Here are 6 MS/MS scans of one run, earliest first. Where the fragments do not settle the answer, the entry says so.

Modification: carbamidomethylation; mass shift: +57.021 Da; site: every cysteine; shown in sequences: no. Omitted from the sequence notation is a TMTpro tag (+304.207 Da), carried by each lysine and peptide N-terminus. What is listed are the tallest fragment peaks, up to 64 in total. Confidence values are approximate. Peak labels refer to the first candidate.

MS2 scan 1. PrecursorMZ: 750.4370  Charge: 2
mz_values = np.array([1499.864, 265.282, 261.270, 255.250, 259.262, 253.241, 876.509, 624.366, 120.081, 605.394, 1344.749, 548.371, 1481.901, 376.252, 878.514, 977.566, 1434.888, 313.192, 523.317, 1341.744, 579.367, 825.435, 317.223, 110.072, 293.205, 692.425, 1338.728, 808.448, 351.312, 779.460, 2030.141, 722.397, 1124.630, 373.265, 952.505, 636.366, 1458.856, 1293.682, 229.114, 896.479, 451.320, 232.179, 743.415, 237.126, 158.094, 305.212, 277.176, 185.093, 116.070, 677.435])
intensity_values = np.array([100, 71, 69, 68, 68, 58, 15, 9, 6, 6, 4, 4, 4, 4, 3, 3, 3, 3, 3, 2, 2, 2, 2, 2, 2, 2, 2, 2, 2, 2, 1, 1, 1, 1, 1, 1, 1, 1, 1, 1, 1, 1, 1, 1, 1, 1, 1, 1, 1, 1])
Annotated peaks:
451.320: y1
548.371: y2
605.394: y3
692.425: y4
779.460: y5
876.509: y6
977.566: y7
1124.630: y8
376.252: b1
523.317: b2
624.366: b3
808.448: b5
952.505: b7
1499.864: parent
120.081: immonium F
305.212: cleaved tag
Top candidate: AFTPSSGPK - 0.90
Theoretical neutral mass: 1498.8641 Da; Order not shown by the fragments: none

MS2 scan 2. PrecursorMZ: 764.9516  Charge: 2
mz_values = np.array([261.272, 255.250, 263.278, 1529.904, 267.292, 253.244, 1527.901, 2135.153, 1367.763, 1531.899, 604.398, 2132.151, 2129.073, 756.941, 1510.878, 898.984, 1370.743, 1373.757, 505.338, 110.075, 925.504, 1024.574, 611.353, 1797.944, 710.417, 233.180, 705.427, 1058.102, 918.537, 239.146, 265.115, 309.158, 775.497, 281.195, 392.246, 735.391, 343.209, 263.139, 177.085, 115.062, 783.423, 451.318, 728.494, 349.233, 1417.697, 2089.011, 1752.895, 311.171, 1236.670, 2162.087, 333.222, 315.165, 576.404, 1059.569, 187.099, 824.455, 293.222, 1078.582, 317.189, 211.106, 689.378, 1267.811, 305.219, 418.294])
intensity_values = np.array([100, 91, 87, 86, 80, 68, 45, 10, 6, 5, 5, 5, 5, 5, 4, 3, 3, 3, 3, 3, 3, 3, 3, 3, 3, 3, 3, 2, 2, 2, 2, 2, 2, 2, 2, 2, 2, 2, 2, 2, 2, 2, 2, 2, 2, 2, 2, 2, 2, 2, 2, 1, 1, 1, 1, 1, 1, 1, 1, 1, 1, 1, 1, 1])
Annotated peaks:
451.318: y1
611.353: y2
710.417: y3
824.455: y4
925.504: y5
1024.574: y6
392.246: b1
604.398: b3
1078.582: b7
576.404: a3
Top candidate: SLVTNVCK - 0.90
Theoretical neutral mass: 1527.8940 Da; Order not shown by the fragments: none

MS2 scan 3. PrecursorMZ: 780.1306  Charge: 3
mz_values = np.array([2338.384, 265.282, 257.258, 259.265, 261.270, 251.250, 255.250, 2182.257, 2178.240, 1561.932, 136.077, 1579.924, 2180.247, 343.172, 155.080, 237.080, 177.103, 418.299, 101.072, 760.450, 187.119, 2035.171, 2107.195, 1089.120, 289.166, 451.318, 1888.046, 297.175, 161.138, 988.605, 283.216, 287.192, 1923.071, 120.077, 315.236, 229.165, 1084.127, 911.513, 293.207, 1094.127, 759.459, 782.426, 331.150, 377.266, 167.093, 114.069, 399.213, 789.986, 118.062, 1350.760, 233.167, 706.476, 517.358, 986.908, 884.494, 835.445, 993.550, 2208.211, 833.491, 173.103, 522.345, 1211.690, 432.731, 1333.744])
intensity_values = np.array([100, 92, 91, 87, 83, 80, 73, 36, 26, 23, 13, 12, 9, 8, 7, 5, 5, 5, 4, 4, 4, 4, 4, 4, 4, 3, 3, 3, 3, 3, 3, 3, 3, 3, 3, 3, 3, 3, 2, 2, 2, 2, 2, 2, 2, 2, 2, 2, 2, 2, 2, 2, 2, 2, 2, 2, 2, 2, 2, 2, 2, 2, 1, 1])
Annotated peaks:
451.318: y1
706.476: y4
988.605: y7
911.513: y14 2+
418.299: b1
517.358: b2
760.450: b4
1350.760: b9
1888.046: b15
1333.744: b9-NH3
101.072: immonium Q
136.077: immonium Y
Top candidate: LVQDAYLSRPGQALAK - 0.90
Theoretical neutral mass: 2337.3666 Da; Order not shown by the fragments: Q3-D4, A5-R9, P10-Q12, A13-A15

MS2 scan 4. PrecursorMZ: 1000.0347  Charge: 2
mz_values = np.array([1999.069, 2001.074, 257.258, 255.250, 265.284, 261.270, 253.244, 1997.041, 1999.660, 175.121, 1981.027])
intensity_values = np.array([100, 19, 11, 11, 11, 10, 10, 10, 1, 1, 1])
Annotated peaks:
175.121: y1
1999.069: parent
Top candidate: TFDTFCPLGPALVTR - 0.60

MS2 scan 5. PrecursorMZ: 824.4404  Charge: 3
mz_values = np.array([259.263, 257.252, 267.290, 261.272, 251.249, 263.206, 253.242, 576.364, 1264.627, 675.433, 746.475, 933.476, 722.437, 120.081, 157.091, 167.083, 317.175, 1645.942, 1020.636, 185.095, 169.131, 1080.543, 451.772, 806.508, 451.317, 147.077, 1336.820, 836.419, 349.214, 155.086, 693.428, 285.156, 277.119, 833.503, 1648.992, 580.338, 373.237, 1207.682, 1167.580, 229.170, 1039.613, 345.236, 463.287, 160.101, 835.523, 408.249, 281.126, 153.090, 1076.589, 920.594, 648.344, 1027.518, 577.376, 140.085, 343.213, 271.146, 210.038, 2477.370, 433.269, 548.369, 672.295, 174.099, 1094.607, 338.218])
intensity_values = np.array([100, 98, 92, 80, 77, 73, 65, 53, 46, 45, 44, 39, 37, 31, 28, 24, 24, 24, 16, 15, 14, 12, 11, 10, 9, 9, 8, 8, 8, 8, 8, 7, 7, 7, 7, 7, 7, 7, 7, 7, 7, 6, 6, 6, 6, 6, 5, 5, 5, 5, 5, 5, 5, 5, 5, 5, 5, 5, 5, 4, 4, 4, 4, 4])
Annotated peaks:
648.344: y5
836.419: y7
933.476: y8
1080.543: y9
1167.580: y10
1264.627: y11
463.287: b2
576.364: b3
675.433: b4
746.475: b5
833.503: b6
1094.607: b9
1207.682: b10
1076.589: b9-H2O
548.369: a3
120.081: immonium F
Top candidate: SALVASSSSLPSFPSTLSWSR - 0.99
Theoretical neutral mass: 2470.3028 Da; Order not shown by the fragments: S1-A2, S15-T16, L17-R21

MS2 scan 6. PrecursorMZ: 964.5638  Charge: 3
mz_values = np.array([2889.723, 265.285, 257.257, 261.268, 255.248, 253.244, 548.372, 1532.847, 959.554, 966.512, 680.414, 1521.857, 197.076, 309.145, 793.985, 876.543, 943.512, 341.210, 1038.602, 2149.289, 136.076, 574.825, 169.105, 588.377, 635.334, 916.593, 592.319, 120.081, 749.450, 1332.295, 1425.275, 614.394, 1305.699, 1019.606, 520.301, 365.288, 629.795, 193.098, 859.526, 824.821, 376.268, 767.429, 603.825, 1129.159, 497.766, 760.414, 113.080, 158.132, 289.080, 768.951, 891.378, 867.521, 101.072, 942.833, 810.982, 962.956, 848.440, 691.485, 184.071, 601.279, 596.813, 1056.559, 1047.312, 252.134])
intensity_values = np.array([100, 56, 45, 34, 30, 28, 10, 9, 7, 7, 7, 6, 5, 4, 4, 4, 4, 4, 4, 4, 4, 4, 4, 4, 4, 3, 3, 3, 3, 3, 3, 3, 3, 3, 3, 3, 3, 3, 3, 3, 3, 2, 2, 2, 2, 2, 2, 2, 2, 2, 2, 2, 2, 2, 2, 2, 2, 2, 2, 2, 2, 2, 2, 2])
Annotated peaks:
588.377: y2
680.414: y9 2+
793.985: y11 2+
749.450: b4
1305.699: b10
1532.847: b12
120.081: immonium F
136.076: immonium Y
Top candidate: APYIASGNNLNIPIFSTLIHK - 0.60

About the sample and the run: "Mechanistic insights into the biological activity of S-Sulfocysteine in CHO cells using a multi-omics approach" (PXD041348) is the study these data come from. This sample is of Cricetulus griseus origin. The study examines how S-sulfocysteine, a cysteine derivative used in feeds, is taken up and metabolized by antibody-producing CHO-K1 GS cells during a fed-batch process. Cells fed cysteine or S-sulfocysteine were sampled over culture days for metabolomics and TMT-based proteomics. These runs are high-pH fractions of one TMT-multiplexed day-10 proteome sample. Recorded for this sample: run type: fraction series; strain: CHO-K1 GS; material: cells; extract: tryptic peptides, high pH reversed-phase fraction; fraction: fraction 4. The protease used was trypsin. The instrument in this experiment was timsTOF Pro.